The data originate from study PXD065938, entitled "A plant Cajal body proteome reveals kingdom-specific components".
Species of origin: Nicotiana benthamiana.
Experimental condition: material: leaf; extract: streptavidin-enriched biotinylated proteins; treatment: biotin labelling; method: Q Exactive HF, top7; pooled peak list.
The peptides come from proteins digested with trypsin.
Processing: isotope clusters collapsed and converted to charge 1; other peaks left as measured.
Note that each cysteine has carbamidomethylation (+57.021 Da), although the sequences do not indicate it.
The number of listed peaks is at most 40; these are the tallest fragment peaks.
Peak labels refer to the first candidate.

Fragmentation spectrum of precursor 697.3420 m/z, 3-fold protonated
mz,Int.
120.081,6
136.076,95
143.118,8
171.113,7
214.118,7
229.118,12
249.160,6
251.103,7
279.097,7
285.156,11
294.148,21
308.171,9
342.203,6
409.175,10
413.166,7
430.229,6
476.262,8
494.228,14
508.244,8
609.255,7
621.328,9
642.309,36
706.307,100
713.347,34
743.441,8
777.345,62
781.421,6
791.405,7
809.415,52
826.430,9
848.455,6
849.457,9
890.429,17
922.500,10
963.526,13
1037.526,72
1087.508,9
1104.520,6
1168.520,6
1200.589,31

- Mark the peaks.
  {"136.08": "immonium Y", "229.12": "DL internal", "251.10": "DY-CO internal", "279.10": "DY internal", "294.15": "y2", "308.17": "b3", "342.20": "DLL internal", "413.17": "PDAE internal", "430.23": "y4-CH4SO", "476.26": "b5-H2O", "494.23": "y4", "609.26": "y5", "642.31": "y6-CH4SO", "706.31": "y6", "713.35": "y7-CH4SO", "777.35": "y7", "781.42": "a8", "791.41": "b8-H2O", "809.42": "b8", "826.43": "y8-CH4SO", "890.43": "y8", "922.50": "b9", "1037.53": "b10", "1104.52": "y10-CH4SO", "1168.52": "y10", "1200.59": "b11"}

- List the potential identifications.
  {"GHLSVSDLLDYIAPDAEM[Oxidation]K": "almost certain"}

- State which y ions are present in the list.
  y2, y4, y5, y6, y7, y8 and y10.

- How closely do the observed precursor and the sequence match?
  Theoretical m/z = 697.3419, thus error = +0.2 ppm.

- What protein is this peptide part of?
  Clustered mitochondria protein isoform X1 (LOC104238675, A0A1U7XKJ6, Nicotiana sylvestris), residues 1133 to 1151; number of other genes with the same peptide: 2.

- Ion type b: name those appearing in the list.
  b3, b8, b9, b10 and b11.